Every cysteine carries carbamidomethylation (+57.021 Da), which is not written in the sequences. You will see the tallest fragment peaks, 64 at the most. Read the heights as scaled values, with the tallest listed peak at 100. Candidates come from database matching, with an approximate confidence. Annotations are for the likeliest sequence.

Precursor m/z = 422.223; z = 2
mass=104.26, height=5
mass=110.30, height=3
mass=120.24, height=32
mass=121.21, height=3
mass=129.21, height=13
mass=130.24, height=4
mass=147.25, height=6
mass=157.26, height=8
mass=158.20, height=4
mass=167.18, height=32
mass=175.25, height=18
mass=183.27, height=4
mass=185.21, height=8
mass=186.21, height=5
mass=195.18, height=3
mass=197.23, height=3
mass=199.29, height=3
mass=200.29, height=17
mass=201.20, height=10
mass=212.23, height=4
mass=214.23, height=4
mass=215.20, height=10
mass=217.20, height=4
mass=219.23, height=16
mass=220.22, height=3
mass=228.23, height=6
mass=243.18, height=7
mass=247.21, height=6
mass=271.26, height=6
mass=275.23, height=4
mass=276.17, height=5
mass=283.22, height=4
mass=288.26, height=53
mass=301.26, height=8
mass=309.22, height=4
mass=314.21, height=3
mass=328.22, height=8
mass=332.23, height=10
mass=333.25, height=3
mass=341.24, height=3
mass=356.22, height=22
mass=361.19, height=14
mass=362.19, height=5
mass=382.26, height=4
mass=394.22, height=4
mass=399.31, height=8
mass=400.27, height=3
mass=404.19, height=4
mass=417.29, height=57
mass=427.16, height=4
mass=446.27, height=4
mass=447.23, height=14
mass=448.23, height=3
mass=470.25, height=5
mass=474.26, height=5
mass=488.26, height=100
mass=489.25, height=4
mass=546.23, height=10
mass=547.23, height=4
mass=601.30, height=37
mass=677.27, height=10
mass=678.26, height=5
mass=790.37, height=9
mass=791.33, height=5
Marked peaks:
y(1)	175.25
a(2)	215.20
b(2)	243.18
y(2)-NH3	271.26
y(2)	288.26
y(5)^2	301.26
a(3)	328.22
b(3)	356.22
y(3)	417.29
b(4)	427.16
y(4)-H2O	470.25
y(4)	488.26
y(4)+i	489.25
y(5)	601.30
Plausible peptides:
1. (-17.03)-QMLAELR - secure, 99%
Elemental formula: C36H62N10O11S
Theoretical neutral mass: 842.4320 Da
Cleavages seen: 5 of 6
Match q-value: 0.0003

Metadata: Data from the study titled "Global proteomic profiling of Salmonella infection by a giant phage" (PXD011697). The sample was taken from Salmonella phage SPN3US. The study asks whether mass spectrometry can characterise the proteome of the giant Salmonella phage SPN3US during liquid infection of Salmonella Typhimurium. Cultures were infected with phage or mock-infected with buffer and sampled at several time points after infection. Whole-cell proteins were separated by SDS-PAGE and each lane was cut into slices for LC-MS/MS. Recorded for this sample: material: cells; medium: M9CA medium with glucose. The peptides result from digestion with trypsin. Source instrument: Orbitrap Fusion Lumos. Fragments were measured at unit resolution, so match them within 0.5 m/z.